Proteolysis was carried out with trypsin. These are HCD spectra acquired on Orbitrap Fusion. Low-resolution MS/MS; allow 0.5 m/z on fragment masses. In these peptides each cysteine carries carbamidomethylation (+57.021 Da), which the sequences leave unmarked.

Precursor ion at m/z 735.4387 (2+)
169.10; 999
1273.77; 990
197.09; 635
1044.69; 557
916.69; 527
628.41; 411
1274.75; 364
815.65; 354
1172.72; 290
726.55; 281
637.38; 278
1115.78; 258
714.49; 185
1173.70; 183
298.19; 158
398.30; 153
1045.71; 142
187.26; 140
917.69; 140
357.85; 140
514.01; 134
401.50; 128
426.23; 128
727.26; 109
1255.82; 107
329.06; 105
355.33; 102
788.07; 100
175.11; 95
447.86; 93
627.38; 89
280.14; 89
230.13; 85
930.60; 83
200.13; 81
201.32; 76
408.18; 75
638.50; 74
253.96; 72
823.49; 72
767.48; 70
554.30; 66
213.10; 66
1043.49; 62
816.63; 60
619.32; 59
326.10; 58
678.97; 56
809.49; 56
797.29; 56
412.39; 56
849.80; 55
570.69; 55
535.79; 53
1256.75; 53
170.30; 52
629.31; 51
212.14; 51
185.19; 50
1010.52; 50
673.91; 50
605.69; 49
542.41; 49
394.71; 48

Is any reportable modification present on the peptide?
No reportable modification.

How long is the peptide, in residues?
Residues: 14.

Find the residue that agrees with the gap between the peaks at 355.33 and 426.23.
That is a gap of 70.90, so it matches alanine (A) (residue mass 71.04).

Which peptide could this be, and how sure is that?
1. PVTGAQTTSILLLR 99%

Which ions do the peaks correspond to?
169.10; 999 [a2]
1273.77; 990 [y12]
197.09; 635 [b2]
1044.69; 557 [y9]
916.69; 527 [y8]
628.41; 411 [y12-H2O(2+)]
1274.75; 364 [y12 13C]
815.65; 354 [y7]
1172.72; 290 [y11]
726.55; 281 [precursor-H2O(2+)]
637.38; 278 [b7-H2O or y12(2+)]
1115.78; 258 [y10]
714.49; 185 [y6]
1173.70; 183 [y11 13C]
298.19; 158 [b3]
398.30; 153 [a5]
1045.71; 142 [y9 13C]
187.26; 140 [?]
917.69; 140 [y8 13C]
357.85; 140 [?]
514.01; 134 [y9-H2O(2+)]
401.50; 128 [y3]
426.23; 128 [b5]
727.26; 109 [precursor-NH3(2+)]
1255.82; 107 [y12-H2O]
329.06; 105 [?]
355.33; 102 [b4]
788.07; 100 [?]
175.11; 95 [y1]
447.86; 93 [?]
627.38; 89 [y5]
280.14; 89 [b3-H2O]
230.13; 85 [?]
930.60; 83 [?]
200.13; 81 [?]
201.32; 76 [?]
408.18; 75 [b5-H2O]
638.50; 74 [?]
253.96; 72 [?]
823.49; 72 [?]
767.48; 70 [?]
554.30; 66 [b6]
213.10; 66 [?]
1043.49; 62 [?]
816.63; 60 [y7 13C]
619.32; 59 [?]
326.10; 58 [?]
678.97; 56 [?]
809.49; 56 [?]
797.29; 56 [?]
412.39; 56 [?]
849.80; 55 [?]
570.69; 55 [?]
535.79; 53 [?]
1256.75; 53 [?]
170.30; 52 [?]
629.31; 51 [?]
212.14; 51 [?]
185.19; 50 [?]
1010.52; 50 [?]
673.91; 50 [?]
605.69; 49 [?]
542.41; 49 [?]
394.71; 48 [?]

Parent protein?
Cyclic nucleotide-binding protein (BK022_21830, A0A1S1P1D7), residues 380 to 393 (not unique: other genes encoding it, 1).

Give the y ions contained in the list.
y1, y3, y5, y6, y7, y8, y9, y10, y11 and y12.

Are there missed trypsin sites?
None present.

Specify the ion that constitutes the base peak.
The annotation at m/z 169.10 is a2, which stands for the first 2 residues (PV), charge 1+, minus CO.